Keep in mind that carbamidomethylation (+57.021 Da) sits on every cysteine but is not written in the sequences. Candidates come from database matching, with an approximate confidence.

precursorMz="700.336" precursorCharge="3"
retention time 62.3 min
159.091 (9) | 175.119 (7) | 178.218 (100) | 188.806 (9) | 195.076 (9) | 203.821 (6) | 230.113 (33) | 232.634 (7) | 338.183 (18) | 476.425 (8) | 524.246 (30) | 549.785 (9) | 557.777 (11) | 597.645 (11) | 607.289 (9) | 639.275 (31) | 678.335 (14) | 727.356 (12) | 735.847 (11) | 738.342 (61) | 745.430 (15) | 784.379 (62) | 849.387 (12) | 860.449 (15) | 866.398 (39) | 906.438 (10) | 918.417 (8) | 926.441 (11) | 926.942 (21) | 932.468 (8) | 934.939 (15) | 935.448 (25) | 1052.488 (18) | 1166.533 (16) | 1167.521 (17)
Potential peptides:
* TQQSK(gg)FVNWQVDGEYR [99%]
Modified residues: a diglycine remnant of ubiquitin on K5; Chemical formula: C92H135N27O30; Calculated monoisotopic mass: 2097.9868 Da; Explained intensity: 46%; Bonds covered: 9 of 15; Protein: Mitochondrial import receptor subunit TOM40 homolog (TOMM40, O96008); Position in protein: 180-195; Taxon: Homo sapiens; Neutral mass: 2097.986 Da; Peptide ends: one end was not made by the enzyme
Explained peaks:
y6+: 738.342
y7+: 866.398
b2+: 230.113
y5+: 639.275
y4+: 524.246
y14++: 935.448
y14-NH3++: 926.942
y8+: 1052.488
y2+: 338.183
y9+: 1166.533
y14-H2O++: 926.441
imm(W): 159.091
y1+: 175.119

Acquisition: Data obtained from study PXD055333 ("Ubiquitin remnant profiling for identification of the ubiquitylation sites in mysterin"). Biological source: Homo sapiens. Sample details: strain: HEK293T; material: cells; genotype: mysterin RING finger mutant (H4014N) overexpression; extract: K-ε-GG ubiquitin remnant peptide enrichment. Proteins were cut into peptides with trypsin. The instrument in this experiment was Orbitrap Fusion Lumos; ions were fragmented by HCD.